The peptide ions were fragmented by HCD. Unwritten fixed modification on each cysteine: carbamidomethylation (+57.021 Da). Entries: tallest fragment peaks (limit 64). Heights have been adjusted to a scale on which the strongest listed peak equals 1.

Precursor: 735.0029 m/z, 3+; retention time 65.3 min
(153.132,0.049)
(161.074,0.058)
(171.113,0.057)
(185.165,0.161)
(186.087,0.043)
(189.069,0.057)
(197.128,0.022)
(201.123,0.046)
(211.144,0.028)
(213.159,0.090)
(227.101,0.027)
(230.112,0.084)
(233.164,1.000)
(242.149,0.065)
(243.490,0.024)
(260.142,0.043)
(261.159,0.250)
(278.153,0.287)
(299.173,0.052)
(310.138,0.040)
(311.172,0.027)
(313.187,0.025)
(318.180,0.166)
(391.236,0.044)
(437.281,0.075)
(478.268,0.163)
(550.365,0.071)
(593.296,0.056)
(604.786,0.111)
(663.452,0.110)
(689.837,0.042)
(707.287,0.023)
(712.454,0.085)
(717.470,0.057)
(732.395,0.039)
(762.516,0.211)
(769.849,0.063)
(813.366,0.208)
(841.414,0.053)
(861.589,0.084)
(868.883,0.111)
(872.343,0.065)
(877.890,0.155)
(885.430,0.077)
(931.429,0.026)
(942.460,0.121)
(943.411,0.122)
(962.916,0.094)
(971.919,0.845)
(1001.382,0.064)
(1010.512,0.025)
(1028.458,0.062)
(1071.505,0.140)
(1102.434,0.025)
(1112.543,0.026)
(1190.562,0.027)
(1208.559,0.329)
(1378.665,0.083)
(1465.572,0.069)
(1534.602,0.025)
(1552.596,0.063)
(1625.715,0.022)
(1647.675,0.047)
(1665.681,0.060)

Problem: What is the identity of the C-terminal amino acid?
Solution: Lysine [K].

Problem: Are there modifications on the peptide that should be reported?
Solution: Yes. Reportable: deamidation on N15.

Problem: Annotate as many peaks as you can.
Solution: 161.074 (GM-CO internal) | 171.113 (LG internal) | 189.069 (GM internal) | 201.123 (SI internal) | 233.164 (a2) | 260.142 (y2-H2O) | 261.159 (b2) | 278.153 (y2) | 318.180 (b3) | 391.236 (y3) | 478.268 (y4) | 593.296 (y5) | 604.786 (y10++) | 689.837 (y12++) | 769.849 (y13++) | 813.366 (y14++) | 841.414 (y7) | 868.883 (y15-H2O++) | 877.890 (y15++) | 942.460 (y8) | 943.411 (y16++) | 962.916 (y17-H2O++) | 971.919 (y17++) | 1028.458 (y18++) | 1071.505 (y9) | 1190.562 (y10-H2O) | 1208.559 (y10) | 1378.665 (y12) | 1625.715 (y14)

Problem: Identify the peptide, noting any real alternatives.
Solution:
1) FLGMESCGIHETTFN[Deamidated]SIMK (confidence 99%)

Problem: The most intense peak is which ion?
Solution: Ion: a2. m/z: 233.164. Corresponds to the first 2 residues (FL), charge 1+, minus CO.